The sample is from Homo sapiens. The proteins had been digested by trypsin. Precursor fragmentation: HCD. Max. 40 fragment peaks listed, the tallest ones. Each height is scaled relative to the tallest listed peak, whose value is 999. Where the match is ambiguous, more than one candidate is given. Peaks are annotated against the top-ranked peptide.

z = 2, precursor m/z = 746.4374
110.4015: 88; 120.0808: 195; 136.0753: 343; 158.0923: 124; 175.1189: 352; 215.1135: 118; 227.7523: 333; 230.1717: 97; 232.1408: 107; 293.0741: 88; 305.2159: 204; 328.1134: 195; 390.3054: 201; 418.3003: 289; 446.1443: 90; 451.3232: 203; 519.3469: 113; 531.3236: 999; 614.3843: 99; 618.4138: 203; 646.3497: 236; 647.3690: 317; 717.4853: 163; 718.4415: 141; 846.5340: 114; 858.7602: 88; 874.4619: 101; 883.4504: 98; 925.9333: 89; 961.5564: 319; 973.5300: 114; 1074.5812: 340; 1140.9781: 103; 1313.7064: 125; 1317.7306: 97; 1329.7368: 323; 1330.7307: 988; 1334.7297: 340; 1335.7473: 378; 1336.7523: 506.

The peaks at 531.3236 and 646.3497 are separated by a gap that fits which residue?
The peaks are 115.0261 apart, matching aspartate (D) with residue mass 115.0269.

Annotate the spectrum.
mz,ion
158.09,y1-17
175.12,y1
215.11,y2-17
232.14,y2
305.22,cleaved tag
390.31,a1
418.30,b1
519.35,b2
531.32,y5
618.41,b3
646.35,y6
717.49,b4
846.53,b5
874.46,y8
961.56,b6
973.53,y9
1074.58,y10

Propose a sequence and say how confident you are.
[TMTpro]-LTVVEDVTVGR
ID confidence: 99%

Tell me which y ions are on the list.
y1, y2, y5, y6, y8, y9 and y10.